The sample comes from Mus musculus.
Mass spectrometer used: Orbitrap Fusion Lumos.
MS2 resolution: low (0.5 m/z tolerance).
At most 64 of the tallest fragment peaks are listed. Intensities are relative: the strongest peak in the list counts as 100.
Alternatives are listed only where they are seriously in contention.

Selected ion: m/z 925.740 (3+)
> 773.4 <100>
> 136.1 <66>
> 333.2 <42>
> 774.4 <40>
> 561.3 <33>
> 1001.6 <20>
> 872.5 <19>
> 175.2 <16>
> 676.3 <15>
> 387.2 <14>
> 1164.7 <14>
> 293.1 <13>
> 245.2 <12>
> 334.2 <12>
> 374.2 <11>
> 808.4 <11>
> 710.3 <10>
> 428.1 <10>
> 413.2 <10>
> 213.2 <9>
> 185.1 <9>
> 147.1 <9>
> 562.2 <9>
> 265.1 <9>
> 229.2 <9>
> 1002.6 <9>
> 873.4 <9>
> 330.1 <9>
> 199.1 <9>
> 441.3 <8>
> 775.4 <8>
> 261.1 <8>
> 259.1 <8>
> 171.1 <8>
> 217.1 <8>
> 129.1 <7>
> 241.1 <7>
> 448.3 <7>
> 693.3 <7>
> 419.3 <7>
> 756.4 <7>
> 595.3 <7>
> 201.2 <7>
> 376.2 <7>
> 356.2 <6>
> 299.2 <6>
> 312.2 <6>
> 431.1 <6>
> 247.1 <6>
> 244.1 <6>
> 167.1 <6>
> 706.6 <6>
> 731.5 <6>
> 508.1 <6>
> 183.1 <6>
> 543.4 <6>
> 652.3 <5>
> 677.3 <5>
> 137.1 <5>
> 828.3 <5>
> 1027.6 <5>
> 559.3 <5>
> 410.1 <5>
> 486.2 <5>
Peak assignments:
773.4 → y7
136.1 → Imm-Y
333.2 → y3
774.4 → y7 iso1
561.3 → y5
1001.6 → y9 or b18-H3PO4++
872.5 → y8
175.2 → y1
676.3 → y6
387.2 → y7++
1164.7 → y10 or b20++
562.2 → y5 iso1
873.4 → y8 iso1
259.1 → y2-NH3
171.1 → b2
448.3 → y4
756.4 → y7-NH3
431.1 → y4-NH3
167.1 → y3++
543.4 → y5-H2O
652.3 → b7-H3PO4
1027.6 → b10-H3PO4
Peptide matches: {"GLPS[Phospho]NNSLDFLDEEYEVPDLDGTR": 0.50, "GLPSNNS[Phospho]LDFLDEEYEVPDLDGTR": 0.45}
These differ only in where the modification sits.
Species: Mus musculus